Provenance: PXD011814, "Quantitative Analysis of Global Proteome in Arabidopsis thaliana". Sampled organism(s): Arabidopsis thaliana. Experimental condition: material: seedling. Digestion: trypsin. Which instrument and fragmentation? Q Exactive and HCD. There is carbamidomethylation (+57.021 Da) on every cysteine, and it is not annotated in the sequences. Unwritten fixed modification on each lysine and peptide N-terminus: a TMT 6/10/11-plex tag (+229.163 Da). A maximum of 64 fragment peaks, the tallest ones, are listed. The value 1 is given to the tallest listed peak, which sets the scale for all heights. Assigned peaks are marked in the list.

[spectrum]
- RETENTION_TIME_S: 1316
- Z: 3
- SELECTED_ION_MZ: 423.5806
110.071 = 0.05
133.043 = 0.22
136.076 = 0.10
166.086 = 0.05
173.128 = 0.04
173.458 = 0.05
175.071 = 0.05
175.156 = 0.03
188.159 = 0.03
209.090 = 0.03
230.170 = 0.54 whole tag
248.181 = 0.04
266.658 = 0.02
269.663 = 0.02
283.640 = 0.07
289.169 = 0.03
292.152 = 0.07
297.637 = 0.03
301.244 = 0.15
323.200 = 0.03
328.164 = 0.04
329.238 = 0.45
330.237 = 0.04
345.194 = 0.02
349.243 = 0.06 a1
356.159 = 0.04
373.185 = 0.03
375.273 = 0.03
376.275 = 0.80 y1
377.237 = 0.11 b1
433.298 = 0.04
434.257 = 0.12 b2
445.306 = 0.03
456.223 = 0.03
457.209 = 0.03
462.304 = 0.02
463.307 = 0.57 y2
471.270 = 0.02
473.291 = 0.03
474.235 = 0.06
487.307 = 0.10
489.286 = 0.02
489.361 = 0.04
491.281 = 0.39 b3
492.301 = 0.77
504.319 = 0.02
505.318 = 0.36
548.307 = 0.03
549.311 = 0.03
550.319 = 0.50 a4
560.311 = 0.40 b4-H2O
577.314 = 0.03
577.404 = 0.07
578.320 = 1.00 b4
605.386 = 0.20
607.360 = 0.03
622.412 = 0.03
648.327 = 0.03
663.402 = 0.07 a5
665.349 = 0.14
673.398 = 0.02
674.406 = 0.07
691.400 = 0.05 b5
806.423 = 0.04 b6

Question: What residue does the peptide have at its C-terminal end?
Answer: It is lysine (K).

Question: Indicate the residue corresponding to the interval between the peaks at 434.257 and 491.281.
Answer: The match is glycine (G): gap 57.024, residue mass 57.021.

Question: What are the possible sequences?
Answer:
1. FGGSLDSK: 0.99

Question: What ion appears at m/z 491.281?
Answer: The ion at m/z 491.281 is b3, corresponding to the first 3 residues (FGG), charge 1+.

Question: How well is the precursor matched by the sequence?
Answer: The mass error is +1.7 ppm, as the calculated m/z is 423.5799.